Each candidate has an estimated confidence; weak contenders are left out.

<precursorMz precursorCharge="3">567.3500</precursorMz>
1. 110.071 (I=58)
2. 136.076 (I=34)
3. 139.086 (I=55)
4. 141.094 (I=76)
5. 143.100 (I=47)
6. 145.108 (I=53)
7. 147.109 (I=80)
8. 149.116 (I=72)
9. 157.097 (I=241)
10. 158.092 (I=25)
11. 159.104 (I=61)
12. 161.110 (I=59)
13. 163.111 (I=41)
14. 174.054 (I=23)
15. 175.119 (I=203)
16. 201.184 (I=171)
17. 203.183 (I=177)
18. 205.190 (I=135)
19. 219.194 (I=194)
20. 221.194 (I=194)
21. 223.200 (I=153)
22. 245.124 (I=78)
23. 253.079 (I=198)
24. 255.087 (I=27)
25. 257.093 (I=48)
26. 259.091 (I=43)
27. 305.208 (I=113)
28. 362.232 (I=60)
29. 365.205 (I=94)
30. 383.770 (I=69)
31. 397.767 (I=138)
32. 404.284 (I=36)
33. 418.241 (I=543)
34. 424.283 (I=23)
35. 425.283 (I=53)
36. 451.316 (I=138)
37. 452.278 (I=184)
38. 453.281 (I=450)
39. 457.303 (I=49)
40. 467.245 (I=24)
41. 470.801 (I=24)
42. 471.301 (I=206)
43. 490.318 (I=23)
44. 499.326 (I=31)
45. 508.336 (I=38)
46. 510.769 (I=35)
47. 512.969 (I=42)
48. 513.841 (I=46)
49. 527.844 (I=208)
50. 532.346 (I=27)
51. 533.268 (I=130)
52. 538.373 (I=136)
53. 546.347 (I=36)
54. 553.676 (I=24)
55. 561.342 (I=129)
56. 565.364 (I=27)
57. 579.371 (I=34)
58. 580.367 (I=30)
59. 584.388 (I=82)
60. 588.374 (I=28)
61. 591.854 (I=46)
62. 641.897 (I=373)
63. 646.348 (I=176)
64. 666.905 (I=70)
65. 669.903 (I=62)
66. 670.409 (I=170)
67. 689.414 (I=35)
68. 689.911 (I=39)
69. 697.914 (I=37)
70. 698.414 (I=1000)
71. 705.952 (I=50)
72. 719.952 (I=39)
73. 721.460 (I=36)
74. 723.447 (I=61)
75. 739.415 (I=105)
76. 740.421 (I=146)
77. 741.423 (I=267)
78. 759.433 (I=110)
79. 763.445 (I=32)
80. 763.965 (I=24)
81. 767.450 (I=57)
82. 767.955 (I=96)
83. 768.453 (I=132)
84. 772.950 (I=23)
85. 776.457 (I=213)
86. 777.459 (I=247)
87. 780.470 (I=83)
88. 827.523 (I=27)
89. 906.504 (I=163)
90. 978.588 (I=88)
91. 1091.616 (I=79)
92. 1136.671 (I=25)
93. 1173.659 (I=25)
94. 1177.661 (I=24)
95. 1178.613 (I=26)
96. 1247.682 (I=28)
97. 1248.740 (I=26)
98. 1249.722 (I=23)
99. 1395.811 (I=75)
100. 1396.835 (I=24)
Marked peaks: 175.119 is y1 +R, 418.241 is y4 +GVS, 533.268 is y5 +D, 646.348 is y6 +L, 759.433 is y7 +L, 906.504 is y8 +F, 669.903 is y9²⁺ +K(itraq8), 362.232 is b1 +(itraq8)-G, 397.767 is b2²⁺ +K(itraq8), 471.301 is b3²⁺ +F, 527.844 is b4²⁺ +L, 584.388 is b5²⁺ +L, 641.897 is b6²⁺ +D, 670.409 is b7²⁺ +G, 719.952 is b8²⁺ +V, 158.092 is y1-NH3, 245.124 is y2-NH3, 741.423 is y7-H2O, 561.342 is prec-H2O³⁺
Possible sequences:
1) (itraq8)-GK(itraq8)FLLDGVSR | very strong, 99%
Modifications: an iTRAQ 8-plex tag on the N-terminus and an iTRAQ 8-plex tag on K2 | Formula: C63[13C]14H130N20[15N]2O20 | Calculated mass: 1699.0242 Da | Error: +2.3 ppm | Explained intensity: 31% | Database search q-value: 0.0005 | Source protein: 3-phosphoshikimate 1-carboxyvinyltransferase (EPSPsy, B7FSS5) | Protein positions: 157-166 | Observed mass: 1699.028 Da

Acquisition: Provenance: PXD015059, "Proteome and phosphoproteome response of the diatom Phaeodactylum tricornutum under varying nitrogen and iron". Sample from Phaeodactylum tricornutum. Experimental condition: material: cells. Digestion was done with trypsin. Recorded on LTQ Orbitrap Velos.